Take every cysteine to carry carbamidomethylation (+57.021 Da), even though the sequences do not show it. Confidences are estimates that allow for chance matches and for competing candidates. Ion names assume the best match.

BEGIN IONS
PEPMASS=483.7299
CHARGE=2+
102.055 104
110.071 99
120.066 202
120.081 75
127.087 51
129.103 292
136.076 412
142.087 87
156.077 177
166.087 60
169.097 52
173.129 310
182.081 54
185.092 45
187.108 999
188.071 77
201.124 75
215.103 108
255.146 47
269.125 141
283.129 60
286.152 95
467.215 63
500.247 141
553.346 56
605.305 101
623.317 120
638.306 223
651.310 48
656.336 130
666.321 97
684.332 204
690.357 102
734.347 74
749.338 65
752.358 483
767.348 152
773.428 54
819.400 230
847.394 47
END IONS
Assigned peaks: 120.066: y1 +T, 283.129: y2 +Y, 467.215: y4 +PS, 623.317: y5 +R, 752.358: y6 +E, 215.103: b2 +DV, 500.247: b4 +ER, 684.332: b6 +PS, 847.394: b7 +Y, 102.055: y1-H2O, 605.305: y5-H2O, 734.347: y6-H2O, 666.321: b6-H2O, 187.108: a2, 656.336: a6, 819.400: a7, 185.092: internal PS, 286.152: internal ER, 136.076: Y immonium
Top candidate: DVERPSYT 99%
Modifications: none
Molecular formula: C41H63N11O16
Calculated mass: 965.4454 Da
Precursor error: -0.2 ppm
Cleavages seen: 5 of 7
Protein: Tubulin alpha-2 chain (tba-2, P34690)
Cleavage: one end was not made by the enzyme
Order not shown by the fragments: D1-V2, P5-S6

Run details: Material from Caenorhabditis elegans was analysed. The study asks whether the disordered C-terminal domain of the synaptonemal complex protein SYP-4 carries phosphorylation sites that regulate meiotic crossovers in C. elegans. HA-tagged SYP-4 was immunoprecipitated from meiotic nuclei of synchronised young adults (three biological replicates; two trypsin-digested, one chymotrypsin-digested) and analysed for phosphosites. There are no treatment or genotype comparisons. Recorded for this sample: strain: syp-4::ha(ie29); gfp::cosa-1(meIs8); genotype: HA-tagged SYP-4, GFP-tagged COSA-1; material: meiotic nuclei from germline; time: young adult (48 hours after L1); medium: peptone-enriched nematode growth medium with E. coli OP50; treatment: bait: anti-HA antibody (SYP-4::HA); extract: anti-HA immunoprecipitation, in-gel digestion. The peptides result from digestion with chymotrypsin.